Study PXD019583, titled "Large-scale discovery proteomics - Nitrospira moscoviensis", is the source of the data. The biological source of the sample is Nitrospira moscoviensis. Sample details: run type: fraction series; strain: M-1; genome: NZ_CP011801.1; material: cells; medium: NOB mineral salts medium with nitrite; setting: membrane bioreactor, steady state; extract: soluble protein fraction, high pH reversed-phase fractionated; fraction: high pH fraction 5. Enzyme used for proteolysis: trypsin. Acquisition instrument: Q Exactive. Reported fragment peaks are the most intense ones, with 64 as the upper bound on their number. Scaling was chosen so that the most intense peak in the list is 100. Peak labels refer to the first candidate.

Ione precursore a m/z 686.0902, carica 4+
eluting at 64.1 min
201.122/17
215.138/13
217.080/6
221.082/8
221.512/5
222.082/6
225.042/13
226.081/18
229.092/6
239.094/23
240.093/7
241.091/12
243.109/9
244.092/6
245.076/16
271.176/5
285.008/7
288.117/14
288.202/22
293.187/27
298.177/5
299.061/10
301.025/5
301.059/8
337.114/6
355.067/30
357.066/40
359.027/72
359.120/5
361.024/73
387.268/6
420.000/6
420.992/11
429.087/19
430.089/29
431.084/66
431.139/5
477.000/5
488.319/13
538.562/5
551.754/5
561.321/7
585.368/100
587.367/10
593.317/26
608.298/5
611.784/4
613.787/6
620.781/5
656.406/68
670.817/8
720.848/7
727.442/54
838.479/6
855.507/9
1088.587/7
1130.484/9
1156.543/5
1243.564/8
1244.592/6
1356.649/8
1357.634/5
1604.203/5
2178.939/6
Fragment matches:
- y(2) +LR, 288.202
- y(3) +V, 387.268
- y(4) +T, 488.319
- y(5) +P, 585.368
- y(5)(2+), 293.187
- y(6) +A, 656.406
- y(7) +A, 727.442
- y(8) +Q, 855.507
- b(2) +VT, 201.122
- b(11), 1130.484
- b(12) +L, 1243.564
- b(13) +L, 1356.649
- y(2)-NH3, 271.176
- y(8)-NH3, 838.479
- TAD internal, 288.117
- PTV internal, 298.177
- DEN internal, 359.120
Suggested sequence: VTNNSSGEHGFLLTADENQAAPTVLR
Est. probability: 90%
Mods: none | Theoretical neutral mass: 2740.3416 Da | Precursor error: -3.6 ppm | Bonds covered: 11 of 25 | Species: Nitrospira moscoviensis | Neutral mass: 2740.332 Da | Stretches of unproven order: V1-T2, N3-F11, T14-N18, L25-R26